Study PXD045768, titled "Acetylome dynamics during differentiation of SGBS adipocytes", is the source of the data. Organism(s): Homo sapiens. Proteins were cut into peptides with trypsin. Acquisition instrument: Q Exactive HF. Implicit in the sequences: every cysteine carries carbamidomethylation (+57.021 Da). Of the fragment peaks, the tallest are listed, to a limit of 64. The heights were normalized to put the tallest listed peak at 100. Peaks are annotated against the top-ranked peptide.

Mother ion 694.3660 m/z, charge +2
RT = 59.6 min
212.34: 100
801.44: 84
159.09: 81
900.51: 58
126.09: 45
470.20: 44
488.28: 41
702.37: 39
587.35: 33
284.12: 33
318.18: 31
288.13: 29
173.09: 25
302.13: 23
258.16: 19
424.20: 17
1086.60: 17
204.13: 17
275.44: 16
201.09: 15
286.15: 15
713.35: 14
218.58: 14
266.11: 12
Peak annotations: y(2) = 204.13, y(3) = 318.18, y(4) = 488.28, y(5) = 587.35, y(6) = 702.37, y(7) = 801.44, y(8) = 900.51, y(9) = 1086.60, b(2) = 201.09, b(3) = 302.13, b(3)-H2O = 284.12, b(4)-H2O = 470.20, a(2) = 173.09, int. WV-CO = 258.16, int. WV = 286.15, int. TW = 288.13, imm K(ac)-NH3 = 126.09, imm W = 159.09
Possible peptides:
- EATWVVDVK[Acetyl]NGK | high
PTMs: acetylation on K9; Elemental formula: C62H98N16O20; Calculated mass: 1386.7143 Da; Error: +2.2 ppm; Bond coverage: 9 of 11; Source protein: Sterol carrier protein 2 (SCP2, P22307); Protein positions: 471-482; Taxon: Homo sapiens